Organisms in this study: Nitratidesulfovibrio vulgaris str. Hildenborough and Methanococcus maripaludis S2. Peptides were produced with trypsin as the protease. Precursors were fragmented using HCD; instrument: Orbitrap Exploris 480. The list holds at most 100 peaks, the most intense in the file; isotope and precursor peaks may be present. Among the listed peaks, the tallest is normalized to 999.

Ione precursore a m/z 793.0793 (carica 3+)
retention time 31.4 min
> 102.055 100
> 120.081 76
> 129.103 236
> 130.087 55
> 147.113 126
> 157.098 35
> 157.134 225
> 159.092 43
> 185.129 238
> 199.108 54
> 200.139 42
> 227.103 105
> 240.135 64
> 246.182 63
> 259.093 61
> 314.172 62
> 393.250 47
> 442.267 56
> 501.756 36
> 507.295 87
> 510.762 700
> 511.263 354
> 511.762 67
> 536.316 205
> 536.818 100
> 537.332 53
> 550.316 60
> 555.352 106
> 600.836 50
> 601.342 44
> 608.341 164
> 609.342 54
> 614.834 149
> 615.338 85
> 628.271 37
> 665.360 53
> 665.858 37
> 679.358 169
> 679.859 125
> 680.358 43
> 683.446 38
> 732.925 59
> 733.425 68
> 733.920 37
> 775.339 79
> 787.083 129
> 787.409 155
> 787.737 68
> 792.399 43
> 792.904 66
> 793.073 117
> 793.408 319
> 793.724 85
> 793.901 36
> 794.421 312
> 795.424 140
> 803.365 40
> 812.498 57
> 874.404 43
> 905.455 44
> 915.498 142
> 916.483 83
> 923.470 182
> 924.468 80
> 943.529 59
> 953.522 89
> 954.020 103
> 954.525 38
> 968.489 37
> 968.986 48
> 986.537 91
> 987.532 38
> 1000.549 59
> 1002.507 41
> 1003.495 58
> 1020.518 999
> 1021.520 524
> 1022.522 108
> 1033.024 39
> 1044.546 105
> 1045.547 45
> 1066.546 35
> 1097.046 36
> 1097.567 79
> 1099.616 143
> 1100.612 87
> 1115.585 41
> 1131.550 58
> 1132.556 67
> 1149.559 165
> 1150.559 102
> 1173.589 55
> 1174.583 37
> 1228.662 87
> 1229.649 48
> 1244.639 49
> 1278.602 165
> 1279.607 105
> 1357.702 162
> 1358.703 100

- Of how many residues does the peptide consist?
  20 residues.

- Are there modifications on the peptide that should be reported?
  No, there is none to report.

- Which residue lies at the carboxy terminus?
  K, that is, lysine.

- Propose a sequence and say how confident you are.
  LAEKLKEMGVEEPEWTNFVK, 0.99

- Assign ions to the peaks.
  imm E 102.055, imm F 120.081, y1-H2O 129.103, y1-NH3 130.087, y1 147.113, internal GV 157.098, a2 157.134, imm W 159.092, b2 185.129, internal EP-CO 199.108, internal EP 227.103, y2 246.182, internal EE 259.093, b3 314.172, y3 393.250, b4 442.267, y8-H2O(2+) 501.756, y4 507.295, y8(2+) 510.762, y8(2+) M+1 511.263, y8(2+) M+2 511.762, b10(2+) 550.316, b5 555.352, y5 608.341, y5 M+1 609.342, b11(2+) 614.834, b11(2+) M+1 615.338, internal PEWTN 628.271, b12(2+) 679.358, b12(2+) M+1 679.859, b12(2+) M+2 680.358, b6 683.446, internal PEWTNF 775.339, parent-H2O(3+) 787.083, parent(3+) 793.073, parent(3+) M+1 793.408, b7 812.498, y7-H2O 905.455, y7 923.470, y7 M+1 924.468, b8 943.529, y16(2+) 968.489, y16(2+) M+1 968.986, b9 1000.549, y8-H2O 1002.507, y8-NH3 1003.495, y8 1020.518, y8 M+1 1021.520, y8 M+2 1022.522, y18(2+) 1097.046, b10 1099.616, b10 M+1 1100.612, y9-H2O 1131.550, y19(2+) 1132.556, y9 1149.559, y9 M+1 1150.559, b11 1228.662, y10 1278.602, y10 M+1 1279.607, b12 1357.702, b12 M+1 1358.703

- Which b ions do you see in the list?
  b2, b3, b4, b5, b6, b7, b8, b9, b10, b11 and b12.

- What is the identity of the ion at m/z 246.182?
  That peak, m/z 246.182, is y2: the last 2 residues (VK), charge 1+.

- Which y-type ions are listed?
  y1, y2, y3, y4, y5, y7, y8, y9, y10, y16, y18 and y19.

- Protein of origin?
  Small ribosomal subunit protein eS19 (rps19e, Q6M0W2, Methanococcus maripaludis), residues 16 to 35.